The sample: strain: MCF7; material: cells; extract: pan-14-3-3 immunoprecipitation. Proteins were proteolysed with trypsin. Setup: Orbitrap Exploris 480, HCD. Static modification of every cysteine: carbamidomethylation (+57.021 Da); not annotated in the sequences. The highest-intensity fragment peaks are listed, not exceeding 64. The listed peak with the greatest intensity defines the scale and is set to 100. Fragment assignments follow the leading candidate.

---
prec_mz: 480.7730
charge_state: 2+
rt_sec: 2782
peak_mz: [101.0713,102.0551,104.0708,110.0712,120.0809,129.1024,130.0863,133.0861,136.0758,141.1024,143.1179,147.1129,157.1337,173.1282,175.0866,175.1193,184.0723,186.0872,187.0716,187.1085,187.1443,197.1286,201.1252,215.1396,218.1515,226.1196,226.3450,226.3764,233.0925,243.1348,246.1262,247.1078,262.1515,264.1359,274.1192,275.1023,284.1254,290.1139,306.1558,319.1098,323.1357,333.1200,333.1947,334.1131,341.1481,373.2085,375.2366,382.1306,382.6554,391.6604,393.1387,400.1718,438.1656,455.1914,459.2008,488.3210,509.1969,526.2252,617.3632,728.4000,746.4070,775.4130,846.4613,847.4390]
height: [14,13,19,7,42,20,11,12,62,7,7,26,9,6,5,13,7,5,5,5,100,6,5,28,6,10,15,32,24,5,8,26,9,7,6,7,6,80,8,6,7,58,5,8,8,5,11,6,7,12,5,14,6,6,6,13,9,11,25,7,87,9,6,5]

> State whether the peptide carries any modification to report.
No, there is none to report.

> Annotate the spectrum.
- 175.12: y1
- 262.15: y2
- 375.24: y3
- 488.32: y4
- 617.36: y5
- 746.41: y6
- 215.14: b2
- 728.40: y6-H2O
- 197.13: b2-H2O
- 187.14: a2
- 102.06: imm. E

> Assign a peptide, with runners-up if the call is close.
TLEEILSR
Confidence: 99%

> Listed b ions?
b2.

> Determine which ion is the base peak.
For m/z 187.1443, the assignment is a2: the first 2 residues (TL), charge 1+, minus CO.

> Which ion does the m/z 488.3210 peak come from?
The peak at m/z 488.3210 is assigned to y4, which represents the last 4 residues (ILSR), charge 1+.